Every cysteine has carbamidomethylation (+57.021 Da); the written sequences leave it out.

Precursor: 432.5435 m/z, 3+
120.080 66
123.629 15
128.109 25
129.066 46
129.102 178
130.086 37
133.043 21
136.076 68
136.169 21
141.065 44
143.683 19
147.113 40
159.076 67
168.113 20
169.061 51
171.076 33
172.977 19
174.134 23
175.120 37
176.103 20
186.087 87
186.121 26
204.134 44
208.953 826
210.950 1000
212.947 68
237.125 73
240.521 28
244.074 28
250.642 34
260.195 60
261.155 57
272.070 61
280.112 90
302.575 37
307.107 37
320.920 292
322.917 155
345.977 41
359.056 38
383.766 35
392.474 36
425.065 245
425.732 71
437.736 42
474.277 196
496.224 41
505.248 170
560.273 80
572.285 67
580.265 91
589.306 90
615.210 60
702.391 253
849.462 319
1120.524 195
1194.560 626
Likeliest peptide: TGQCFIDRNGK
Certainty: confident
Lower-ranked matches: nothing close
Modifications: only the fixed ones
Chemical formula: C53H86N18O18S
Calculated mass: 1294.6088 Da
Precursor error: -0.1 ppm
Backbone bonds with an ion: 9 of 10
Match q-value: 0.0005
From protein: Avidin (AVD, P02701)
Taxon: Gallus gallus
Precursor neutral mass: 1294.609 Da
Residues the ladder does not order: R8-N9
Fragment assignments: 120.080 is immonium F, 129.102 is y1-H2O, 130.086 is y1-NH3, 133.043 is immonium C(cam), 141.065 is b2-H2O, 147.113 is y1, 159.076 is b2, 204.134 is y2, 474.277 is y4, 505.248 is y8++, 560.273 is y9-H2O++, 589.306 is y5, 702.391 is y6, 849.462 is y7, 1120.524 is y9-NH3, 1194.560 is y10

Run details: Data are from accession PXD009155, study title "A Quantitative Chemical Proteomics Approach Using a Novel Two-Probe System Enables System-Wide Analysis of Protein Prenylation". The study's record names Homo sapiens and Mus musculus. Cleaved with trypsin. Mass spectrometer: Q Exactive.